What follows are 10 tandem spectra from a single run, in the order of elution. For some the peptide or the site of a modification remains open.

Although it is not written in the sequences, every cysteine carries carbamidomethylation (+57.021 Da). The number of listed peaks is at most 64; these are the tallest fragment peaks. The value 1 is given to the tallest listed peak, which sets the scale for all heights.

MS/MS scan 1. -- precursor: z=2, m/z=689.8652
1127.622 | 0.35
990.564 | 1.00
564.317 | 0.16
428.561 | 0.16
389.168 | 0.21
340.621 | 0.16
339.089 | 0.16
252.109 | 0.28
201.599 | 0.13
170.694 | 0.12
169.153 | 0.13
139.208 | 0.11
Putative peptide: NHHPTLIVEYR
Chance of being right: 60%
What each peak is:
| m/z | ion |
|---|---|
| 990.564 | y8 |
| 1127.622 | y9 |
| 564.317 | y9++ |
| 252.109 | b2 |
| 389.168 | b3 |

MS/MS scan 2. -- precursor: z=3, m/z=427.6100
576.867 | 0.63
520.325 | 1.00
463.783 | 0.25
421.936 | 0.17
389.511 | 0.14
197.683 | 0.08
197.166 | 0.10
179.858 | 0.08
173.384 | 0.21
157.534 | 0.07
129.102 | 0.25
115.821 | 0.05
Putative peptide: KIIGSRPIQLR
Chance of being right: 90%
Theoretical neutral mass: 1279.8088 Da
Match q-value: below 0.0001
Order taken from the database: G4-R11
What each peak is:
| m/z | ion |
|---|---|
| 463.783 | y8++ |
| 520.325 | y9++ |
| 576.867 | y10++ |
| 421.936 | precursor-NH3+++ |

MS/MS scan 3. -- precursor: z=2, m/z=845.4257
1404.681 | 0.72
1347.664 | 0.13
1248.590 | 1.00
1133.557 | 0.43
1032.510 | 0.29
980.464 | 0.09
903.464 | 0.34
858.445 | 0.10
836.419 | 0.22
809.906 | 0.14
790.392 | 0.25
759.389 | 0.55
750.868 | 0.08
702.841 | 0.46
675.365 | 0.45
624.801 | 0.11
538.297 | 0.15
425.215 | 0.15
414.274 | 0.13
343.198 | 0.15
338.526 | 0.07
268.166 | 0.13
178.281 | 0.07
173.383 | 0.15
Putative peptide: ATLGVDTELDHLSYR
Chance of being right: 99%
Theoretical neutral mass: 1688.8370 Da
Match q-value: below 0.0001
Order taken from the database: S13-R15
What each peak is:
| m/z | ion |
|---|---|
| 425.215 | y3 |
| 538.297 | y4 |
| 675.365 | y5 |
| 790.392 | y6 |
| 903.464 | y7 |
| 1032.510 | y8 |
| 1133.557 | y9 |
| 1248.590 | y10 |
| 624.801 | y10++ |
| 1347.664 | y11 |
| 1404.681 | y12 |
| 702.841 | y12++ |
| 759.389 | y13++ |
| 809.906 | y14++ |
| 343.198 | b4 |
| 750.868 | y13-NH3++ |
| 268.166 | b3-H2O |
| 836.419 | precursor-H2O++ |

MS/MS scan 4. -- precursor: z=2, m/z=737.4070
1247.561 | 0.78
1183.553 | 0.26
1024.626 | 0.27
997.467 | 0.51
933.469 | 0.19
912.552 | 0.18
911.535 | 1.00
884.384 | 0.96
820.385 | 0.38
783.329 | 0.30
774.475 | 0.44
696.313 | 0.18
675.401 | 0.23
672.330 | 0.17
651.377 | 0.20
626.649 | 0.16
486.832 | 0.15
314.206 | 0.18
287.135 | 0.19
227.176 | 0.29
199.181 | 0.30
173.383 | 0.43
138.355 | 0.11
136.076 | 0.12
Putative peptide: TANYLHVAVGSTIK
Chance of being right: 90%
Theoretical neutral mass: 1472.7987 Da
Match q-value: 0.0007
Order taken from the database: T1-A2, A8-K14
What each peak is:
| m/z | ion |
|---|---|
| 675.401 | y7 |
| 774.475 | y8 |
| 911.535 | y9 |
| 1024.626 | y10 |
| 651.377 | y12++ |
| 287.135 | b3 |
| 136.076 | imm(Y) |

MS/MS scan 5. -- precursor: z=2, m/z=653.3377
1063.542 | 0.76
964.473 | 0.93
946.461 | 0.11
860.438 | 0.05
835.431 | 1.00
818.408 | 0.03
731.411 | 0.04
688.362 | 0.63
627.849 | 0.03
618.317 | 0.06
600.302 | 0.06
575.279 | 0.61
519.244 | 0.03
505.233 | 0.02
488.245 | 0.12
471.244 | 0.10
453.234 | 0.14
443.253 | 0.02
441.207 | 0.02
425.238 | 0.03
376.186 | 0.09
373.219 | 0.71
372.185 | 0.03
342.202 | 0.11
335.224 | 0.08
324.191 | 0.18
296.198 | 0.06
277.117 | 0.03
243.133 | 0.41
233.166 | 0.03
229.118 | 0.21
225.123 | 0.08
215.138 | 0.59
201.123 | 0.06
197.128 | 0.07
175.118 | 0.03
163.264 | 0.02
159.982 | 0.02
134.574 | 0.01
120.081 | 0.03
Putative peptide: EIVEFLSDPTR
Chance of being right: 99%
Theoretical neutral mass: 1304.6612 Da
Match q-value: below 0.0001
Order taken from the database: E1-I2, P9-T10
What each peak is:
| m/z | ion |
|---|---|
| 175.118 | y1 |
| 373.219 | y3 |
| 488.245 | y4 |
| 575.279 | y5 |
| 688.362 | y6 |
| 835.431 | y7 |
| 964.473 | y8 |
| 1063.542 | y9 |
| 243.133 | b2 |
| 342.202 | b3 |
| 471.244 | b4 |
| 618.317 | b5 |
| 818.408 | y7-NH3 |
| 946.461 | y8-H2O |
| 225.123 | b2-H2O |
| 324.191 | b3-H2O |
| 453.234 | b4-H2O |
| 600.302 | b5-H2O |
| 215.138 | a2 |
| 443.253 | a4 |
| 201.123 | LS internal |
| 229.118 | VE internal |
| 277.117 | EF internal |
| 376.186 | VEF internal |
| 120.081 | imm(F) |

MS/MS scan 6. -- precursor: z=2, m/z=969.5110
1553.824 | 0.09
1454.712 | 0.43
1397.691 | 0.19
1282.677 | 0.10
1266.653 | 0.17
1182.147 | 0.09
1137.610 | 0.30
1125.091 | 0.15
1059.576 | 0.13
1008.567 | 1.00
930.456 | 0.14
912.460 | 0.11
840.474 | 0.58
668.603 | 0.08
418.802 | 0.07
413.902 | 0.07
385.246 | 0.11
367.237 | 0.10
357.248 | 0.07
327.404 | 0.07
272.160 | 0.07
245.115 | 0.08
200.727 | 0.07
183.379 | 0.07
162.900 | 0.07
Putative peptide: GLTLVGMEEPAPPPGFVAR
Chance of being right: 90%
Theoretical neutral mass: 1937.0081 Da
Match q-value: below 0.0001
Order taken from the database: G1-T3, P10-A11, P12-R19
What each peak is:
| m/z | ion |
|---|---|
| 840.474 | y8 |
| 1008.567 | y10 |
| 1137.610 | y11 |
| 1266.653 | y12 |
| 1397.691 | y13 |
| 1454.712 | y14 |
| 272.160 | b3 |
| 385.246 | b4 |
| 930.456 | b9 |
| 367.237 | b4-H2O |
| 912.460 | b9-H2O |
| 357.248 | a4 |

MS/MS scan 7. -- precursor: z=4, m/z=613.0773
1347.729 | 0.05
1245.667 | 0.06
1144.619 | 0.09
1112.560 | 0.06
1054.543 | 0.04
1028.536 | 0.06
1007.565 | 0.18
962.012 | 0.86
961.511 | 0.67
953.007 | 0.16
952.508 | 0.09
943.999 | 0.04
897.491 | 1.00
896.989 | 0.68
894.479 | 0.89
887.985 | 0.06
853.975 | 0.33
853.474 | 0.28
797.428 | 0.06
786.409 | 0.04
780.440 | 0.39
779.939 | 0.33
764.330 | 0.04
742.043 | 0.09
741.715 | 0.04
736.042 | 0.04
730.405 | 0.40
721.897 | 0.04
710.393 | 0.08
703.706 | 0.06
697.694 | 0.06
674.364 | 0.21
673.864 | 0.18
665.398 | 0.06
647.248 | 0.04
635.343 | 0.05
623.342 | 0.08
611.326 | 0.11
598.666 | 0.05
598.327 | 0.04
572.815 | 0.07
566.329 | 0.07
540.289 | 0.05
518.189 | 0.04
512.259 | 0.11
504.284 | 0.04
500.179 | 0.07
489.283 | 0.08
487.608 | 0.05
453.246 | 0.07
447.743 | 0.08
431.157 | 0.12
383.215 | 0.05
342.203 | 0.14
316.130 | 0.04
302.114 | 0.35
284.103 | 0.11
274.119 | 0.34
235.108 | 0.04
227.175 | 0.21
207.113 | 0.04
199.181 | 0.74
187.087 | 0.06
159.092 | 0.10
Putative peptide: LIDWESFVLTTHLPSVVEHAR
Chance of being right: 99%
Theoretical neutral mass: 2448.2801 Da
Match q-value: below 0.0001
Order taken from the database: H19-R21
What each peak is:
| m/z | ion |
|---|---|
| 383.215 | y3 |
| 512.259 | y4 |
| 611.326 | y5 |
| 710.393 | y6 |
| 797.428 | y7 |
| 894.479 | y8 |
| 447.743 | y8++ |
| 1007.565 | y9 |
| 504.284 | y9++ |
| 1144.619 | y10 |
| 572.815 | y10++ |
| 1245.667 | y11 |
| 623.342 | y11++ |
| 673.864 | y12++ |
| 730.405 | y13++ |
| 779.939 | y14++ |
| 853.474 | y15++ |
| 896.989 | y16++ |
| 598.327 | y16+++ |
| 961.511 | y17++ |
| 1054.543 | y18++ |
| 741.715 | y19+++ |
| 227.175 | b2 |
| 342.203 | b3 |
| 721.897 | y13-NH3++ |
| 887.985 | y16-H2O++ |
| 952.508 | y17-H2O++ |
| 199.181 | a2 |
| 207.113 | SF-CO internal |
| 235.108 | SF internal |
| 274.119 | DW-CO internal |
| 302.114 | DW internal |
| 316.130 | WE internal |
| 431.157 | DWE internal |
| 453.246 | LTTH internal |
| 518.189 | DWES internal |
| 159.092 | imm(W) |
| 598.666 | y16+++ isotope |
| 674.364 | y12++ isotope |
| 742.043 | y19+++ isotope |
| 780.440 | y14++ isotope |
| 853.975 | y15++ isotope |
| 897.491 | y16++ isotope |
| 953.007 | y17-H2O++ isotope |
| 962.012 | y17++ isotope |

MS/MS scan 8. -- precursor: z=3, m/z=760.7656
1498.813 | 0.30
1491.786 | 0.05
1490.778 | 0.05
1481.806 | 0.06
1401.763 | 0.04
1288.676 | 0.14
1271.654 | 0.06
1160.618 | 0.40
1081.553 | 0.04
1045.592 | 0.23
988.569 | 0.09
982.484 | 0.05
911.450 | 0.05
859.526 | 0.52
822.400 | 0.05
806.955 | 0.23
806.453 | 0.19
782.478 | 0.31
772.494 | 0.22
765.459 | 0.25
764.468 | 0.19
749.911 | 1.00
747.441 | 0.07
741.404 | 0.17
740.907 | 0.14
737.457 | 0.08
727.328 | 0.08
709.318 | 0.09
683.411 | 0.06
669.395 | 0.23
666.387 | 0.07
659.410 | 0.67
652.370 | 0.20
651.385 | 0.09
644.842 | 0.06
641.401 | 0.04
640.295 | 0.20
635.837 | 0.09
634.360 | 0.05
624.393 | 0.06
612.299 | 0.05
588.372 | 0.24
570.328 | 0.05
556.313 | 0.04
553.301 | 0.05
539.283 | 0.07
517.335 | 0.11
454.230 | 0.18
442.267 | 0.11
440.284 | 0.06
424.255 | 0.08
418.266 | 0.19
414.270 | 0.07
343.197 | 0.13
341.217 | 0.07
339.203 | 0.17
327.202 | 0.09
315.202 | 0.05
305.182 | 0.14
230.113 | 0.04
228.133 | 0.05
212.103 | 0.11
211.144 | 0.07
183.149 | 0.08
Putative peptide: GTALVNLIPLQDGESIAAVLGTK
Chance of being right: 99%
Theoretical neutral mass: 2279.2737 Da
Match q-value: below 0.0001
Order taken from the database: G1-A3, G21-K23
What each peak is:
| m/z | ion |
|---|---|
| 305.182 | y3 |
| 418.266 | y4 |
| 517.335 | y5 |
| 588.372 | y6 |
| 659.410 | y7 |
| 772.494 | y8 |
| 859.526 | y9 |
| 988.569 | y10 |
| 1045.592 | y11 |
| 1160.618 | y12 |
| 1288.676 | y13 |
| 644.842 | y13++ |
| 1401.763 | y14 |
| 1498.813 | y15 |
| 749.911 | y15++ |
| 806.453 | y16++ |
| 230.113 | b3 |
| 343.197 | b4 |
| 442.267 | b5 |
| 556.313 | b6 |
| 669.395 | b7 |
| 782.478 | b8 |
| 641.401 | y7-H2O |
| 1271.654 | y13-NH3 |
| 635.837 | y13-H2O++ |
| 740.907 | y15-H2O++ |
| 741.404 | y15-NH3++ |
| 212.103 | b3-H2O |
| 424.255 | b5-H2O |
| 539.283 | b6-NH3 |
| 651.385 | b7-H2O |
| 652.370 | b7-NH3 |
| 764.468 | b8-H2O |
| 765.459 | b8-NH3 |
| 1490.778 | b15-H2O |
| 315.202 | a4 |
| 414.270 | a5 |
| 183.149 | IP-CO internal |
| 211.144 | IP internal |
| 228.133 | NL internal |
| 327.202 | LVN internal |
| 339.203 | PLQ internal |
| 341.217 | NLI internal |
| 440.284 | LVNL internal |
| 454.230 | PLQD internal |
| 640.295 | PLQDGE internal |
| 806.955 | y16++ isotope |
| 1491.786 | b15-H2O isotope |

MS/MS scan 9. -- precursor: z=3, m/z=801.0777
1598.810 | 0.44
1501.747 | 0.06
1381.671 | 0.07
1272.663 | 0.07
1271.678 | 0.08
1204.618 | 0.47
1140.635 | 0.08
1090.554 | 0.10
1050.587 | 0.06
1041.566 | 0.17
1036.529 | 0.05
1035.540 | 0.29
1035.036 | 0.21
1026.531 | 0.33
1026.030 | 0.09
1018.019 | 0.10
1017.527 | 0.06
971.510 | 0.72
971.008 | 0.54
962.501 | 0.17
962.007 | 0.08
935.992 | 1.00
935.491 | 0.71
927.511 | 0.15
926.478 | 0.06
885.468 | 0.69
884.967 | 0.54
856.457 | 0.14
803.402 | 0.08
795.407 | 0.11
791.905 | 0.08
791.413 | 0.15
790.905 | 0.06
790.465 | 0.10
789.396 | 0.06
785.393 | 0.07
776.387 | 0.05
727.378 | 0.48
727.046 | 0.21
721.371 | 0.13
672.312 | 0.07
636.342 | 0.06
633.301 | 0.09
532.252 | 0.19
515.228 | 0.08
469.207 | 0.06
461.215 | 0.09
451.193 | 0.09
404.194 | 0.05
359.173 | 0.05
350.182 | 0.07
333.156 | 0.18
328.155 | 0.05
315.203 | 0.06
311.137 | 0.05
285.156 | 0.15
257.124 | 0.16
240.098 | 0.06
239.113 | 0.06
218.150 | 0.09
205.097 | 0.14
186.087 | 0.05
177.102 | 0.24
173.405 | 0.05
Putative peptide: GFQQATGIPTEMVNHSTGTLLAK
Chance of being right: 99%
Theoretical neutral mass: 2400.2107 Da
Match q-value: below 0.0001
Order taken from the database: G1-F2, P9-E11, N14-H15, S16-L21, A22-K23
What each peak is:
| m/z | ion |
|---|---|
| 218.150 | y2 |
| 790.465 | y8 |
| 1041.566 | y10 |
| 1140.635 | y11 |
| 1271.678 | y12 |
| 636.342 | y12++ |
| 1598.810 | y15 |
| 856.457 | y16++ |
| 884.967 | y17++ |
| 935.491 | y18++ |
| 971.008 | y19++ |
| 1035.036 | y20++ |
| 205.097 | b2 |
| 333.156 | b3 |
| 461.215 | b4 |
| 532.252 | b5 |
| 633.301 | b6 |
| 803.402 | b8 |
| 790.905 | y15-H2O++ |
| 926.478 | y18-H2O++ |
| 962.007 | y19-H2O++ |
| 962.501 | y19-NH3++ |
| 1026.030 | y20-H2O++ |
| 1026.531 | y20-NH3++ |
| 1090.554 | y21-NH3++ |
| 515.228 | b5-NH3 |
| 672.312 | b7-H2O |
| 785.393 | b8-H2O |
| 177.102 | a2 |
| 795.407 | precursor-NH3+++ |
| 257.124 | QQ internal |
| 404.194 | FQQ internal |
| 885.468 | y17++ isotope |
| 935.992 | y18++ isotope |
| 971.510 | y19++ isotope |
| 1035.540 | y20++ isotope |

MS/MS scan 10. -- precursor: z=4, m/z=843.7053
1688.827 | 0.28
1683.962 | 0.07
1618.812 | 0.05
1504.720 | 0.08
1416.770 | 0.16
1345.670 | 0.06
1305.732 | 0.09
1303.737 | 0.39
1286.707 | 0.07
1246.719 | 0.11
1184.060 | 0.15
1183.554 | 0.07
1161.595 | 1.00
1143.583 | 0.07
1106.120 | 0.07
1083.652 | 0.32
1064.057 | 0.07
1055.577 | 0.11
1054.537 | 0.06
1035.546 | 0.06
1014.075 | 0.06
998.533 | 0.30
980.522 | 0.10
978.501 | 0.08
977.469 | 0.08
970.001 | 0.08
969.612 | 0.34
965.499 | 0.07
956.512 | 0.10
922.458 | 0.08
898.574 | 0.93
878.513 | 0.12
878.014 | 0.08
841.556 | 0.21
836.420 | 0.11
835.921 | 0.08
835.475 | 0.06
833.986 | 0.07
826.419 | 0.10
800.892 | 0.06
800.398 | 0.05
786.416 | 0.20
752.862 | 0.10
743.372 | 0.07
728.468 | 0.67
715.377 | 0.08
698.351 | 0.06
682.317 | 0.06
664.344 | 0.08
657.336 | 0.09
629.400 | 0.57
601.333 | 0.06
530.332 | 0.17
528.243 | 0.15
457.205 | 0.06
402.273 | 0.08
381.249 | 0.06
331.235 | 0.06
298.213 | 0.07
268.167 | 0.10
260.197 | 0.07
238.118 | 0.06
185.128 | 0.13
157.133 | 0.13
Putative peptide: ALLADIHTYYPSASNAPGLLGYNAGLVVQAALK
Chance of being right: 99%
Theoretical neutral mass: 3370.7925 Da
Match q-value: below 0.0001
Order taken from the database: A1-L2, A4-T8, P11-S12, A13-N15, P17-L19, L32-K33
What each peak is:
| m/z | ion |
|---|---|
| 260.197 | y2 |
| 331.235 | y3 |
| 402.273 | y4 |
| 530.332 | y5 |
| 629.400 | y6 |
| 728.468 | y7 |
| 841.556 | y8 |
| 898.574 | y9 |
| 969.612 | y10 |
| 1083.652 | y11 |
| 1246.719 | y12 |
| 1303.737 | y13 |
| 1683.962 | y17 |
| 878.014 | y18++ |
| 1014.075 | y21++ |
| 1106.120 | y23++ |
| 185.128 | b2 |
| 298.213 | b3 |
| 835.475 | b8 |
| 998.533 | b9 |
| 1161.595 | b10 |
| 1345.670 | b12 |
| 1688.827 | b16 |
| 978.501 | b19++ |
| 1286.707 | y13-NH3 |
| 833.986 | y17-NH3++ |
| 980.522 | b9-H2O |
| 1143.583 | b10-H2O |
| 664.344 | b12-H2O++ |
| 743.372 | b14-H2O++ |
| 800.398 | b15-H2O++ |
| 800.892 | b15-NH3++ |
| 835.921 | b16-H2O++ |
| 1054.537 | b21-H2O++ |
| 157.133 | a2 |
| 268.167 | PGL internal |
| 381.249 | PGLL internal |
| 457.205 | PSASN internal |
| 528.243 | PSASNA internal |
| 601.333 | PGLLGY internal |
| 836.420 | b16-H2O++ isotope |
| 878.513 | y18++ isotope |

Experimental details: The sample analysed here came from Ferrimicrobium acidiphilum DSM 19497. Experimental condition: strain: DSM 19497; material: cells. Cleaved with trypsin. Instrument: Orbitrap Fusion (fragmentation by HCD).